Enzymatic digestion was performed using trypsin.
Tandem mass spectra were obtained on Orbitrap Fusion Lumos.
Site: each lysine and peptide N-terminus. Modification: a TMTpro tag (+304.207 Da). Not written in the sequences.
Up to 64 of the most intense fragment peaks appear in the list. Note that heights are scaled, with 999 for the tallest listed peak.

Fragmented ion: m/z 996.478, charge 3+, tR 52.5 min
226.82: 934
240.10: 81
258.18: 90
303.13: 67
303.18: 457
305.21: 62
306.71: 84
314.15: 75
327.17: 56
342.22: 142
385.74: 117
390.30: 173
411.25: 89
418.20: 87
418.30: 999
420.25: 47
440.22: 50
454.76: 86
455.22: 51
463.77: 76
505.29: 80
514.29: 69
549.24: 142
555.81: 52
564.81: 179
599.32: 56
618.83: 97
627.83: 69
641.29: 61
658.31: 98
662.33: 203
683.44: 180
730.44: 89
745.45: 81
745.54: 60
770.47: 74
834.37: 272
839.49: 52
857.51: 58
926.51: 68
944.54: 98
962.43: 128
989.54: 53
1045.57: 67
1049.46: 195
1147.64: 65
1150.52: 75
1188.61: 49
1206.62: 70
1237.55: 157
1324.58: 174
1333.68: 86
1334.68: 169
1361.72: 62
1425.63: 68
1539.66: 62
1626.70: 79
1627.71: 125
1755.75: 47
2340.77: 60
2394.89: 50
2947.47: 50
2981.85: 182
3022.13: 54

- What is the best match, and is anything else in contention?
  LPPASSSTTSGASNTSSTSQGDIMDQR, probability 0.99

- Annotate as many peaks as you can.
  303.13 is int. SNT; 303.18 is y2; 305.21 is intact tag; 390.30 is a1; 418.20 is y3; 418.30 is b1; 440.22 is int. PPASS; 549.24 is y4; 662.33 is y5; 683.44 is b4; 770.47 is b5; 834.37 is y7; 839.49 is b6-H2O; 857.51 is b6; 926.51 is b7-H2O; 944.54 is b7; 962.43 is y8; 1045.57 is b8; 1049.46 is y9; 1150.52 is y10; 1237.55 is y11; 1324.58 is y12; 1361.72 is b12; 1425.63 is y13; 1539.66 is y14; 1626.70 is y15; 1627.71 is y15 isotope

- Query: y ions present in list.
  y2, y3, y4, y5, y7, y8, y9, y10, y11, y12, y13, y14 and y15.

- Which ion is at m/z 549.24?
  The peak at m/z 549.24 is the ion y4, which here means the last 4 residues (MDQR), charge 1+.